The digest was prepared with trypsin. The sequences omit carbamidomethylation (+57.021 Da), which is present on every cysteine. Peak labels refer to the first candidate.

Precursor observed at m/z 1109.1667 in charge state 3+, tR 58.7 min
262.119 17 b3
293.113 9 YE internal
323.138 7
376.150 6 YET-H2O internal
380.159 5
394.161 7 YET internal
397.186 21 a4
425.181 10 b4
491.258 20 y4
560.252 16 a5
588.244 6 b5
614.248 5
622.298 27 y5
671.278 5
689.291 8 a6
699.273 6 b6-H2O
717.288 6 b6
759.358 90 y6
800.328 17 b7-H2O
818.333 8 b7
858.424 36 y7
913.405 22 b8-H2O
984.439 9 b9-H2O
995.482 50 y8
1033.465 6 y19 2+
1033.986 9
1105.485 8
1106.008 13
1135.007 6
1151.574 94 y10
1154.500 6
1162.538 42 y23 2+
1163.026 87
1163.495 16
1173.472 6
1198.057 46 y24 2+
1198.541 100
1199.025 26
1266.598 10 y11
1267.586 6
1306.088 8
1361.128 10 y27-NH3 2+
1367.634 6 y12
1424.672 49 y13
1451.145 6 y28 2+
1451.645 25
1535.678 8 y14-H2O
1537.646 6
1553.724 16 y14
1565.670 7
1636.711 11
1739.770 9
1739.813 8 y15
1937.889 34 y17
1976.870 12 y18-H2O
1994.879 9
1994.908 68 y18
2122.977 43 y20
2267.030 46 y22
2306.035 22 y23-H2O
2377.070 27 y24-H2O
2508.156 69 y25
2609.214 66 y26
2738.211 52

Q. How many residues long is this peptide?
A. Length: 32 residues.

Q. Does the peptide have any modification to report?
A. Nope.

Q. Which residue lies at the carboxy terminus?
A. R = arginine.

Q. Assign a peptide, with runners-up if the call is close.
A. GFGYYETIAGGSGAGPTWEGTDGVHVHMTNTR [0.99]

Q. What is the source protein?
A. 5-oxoprolinase (SMACR_03136, A0A8S8ZXX1), residues 1162 to 1193.

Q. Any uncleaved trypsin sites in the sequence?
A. It has none.

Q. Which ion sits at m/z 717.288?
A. m/z 717.288 corresponds to b6, i.e. the first 6 residues (GFGYYE), charge 1+.